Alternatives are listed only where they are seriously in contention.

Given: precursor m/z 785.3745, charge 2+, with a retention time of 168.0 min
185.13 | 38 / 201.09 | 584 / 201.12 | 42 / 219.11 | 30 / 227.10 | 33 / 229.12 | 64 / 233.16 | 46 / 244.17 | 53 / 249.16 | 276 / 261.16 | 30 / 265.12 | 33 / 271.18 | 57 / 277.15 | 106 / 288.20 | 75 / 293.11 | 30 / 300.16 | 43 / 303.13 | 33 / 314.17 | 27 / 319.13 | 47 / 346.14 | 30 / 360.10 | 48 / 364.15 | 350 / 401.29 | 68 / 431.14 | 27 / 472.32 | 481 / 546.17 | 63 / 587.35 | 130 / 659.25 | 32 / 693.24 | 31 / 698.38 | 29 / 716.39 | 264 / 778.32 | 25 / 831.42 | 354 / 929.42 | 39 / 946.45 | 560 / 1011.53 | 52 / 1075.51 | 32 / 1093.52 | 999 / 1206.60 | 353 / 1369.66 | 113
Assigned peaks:
288.20  y2 +IR
401.29  y3 +L
472.32  y4 +A
587.35  y5 +D
716.39  y6 +E
831.42  y7 +D
946.45  y8 +D
1093.52  y9 +F
1206.60  y10 +L
1369.66  y11 +Y
201.09  b2 +AE
364.15  b3 +Y
271.18  y2-NH3
698.38  y6-H2O
929.42  y8-NH3
1075.51  y9-H2O
346.14  b3-H2O
185.13  internal AL
233.16  internal LF-CO
249.16  internal YL-CO
261.16  internal LF
265.12  internal EY-CO
277.15  internal YL
293.11  internal EY
300.16  internal DAL
360.10  internal DDE
431.14  internal DEDA
Candidates, best first:
- AEYLFDDEDALIR (confidence 0.99)
Mods: none
Chemical formula: C70H104N16O25
Calculated monoisotopic mass: 1568.7359 Da
Mass error: -0.9 ppm
Explained intensity: 91%
Backbone bonds with an ion: 10 of 12
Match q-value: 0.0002
Protein's organism: Chlorobaculum tepidum
Peptide ends: one end was not made by the enzyme
Order not shown by the fragments: A1-E2, I12-R13

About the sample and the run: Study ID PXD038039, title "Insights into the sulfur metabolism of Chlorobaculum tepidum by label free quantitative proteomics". Sample from Chlorobaculum tepidum TLS. Recorded for this sample: material: whole cell lysate; time: 40 hours post incubation. Protein digestion was performed with trypsin. Dissociation method: HCD.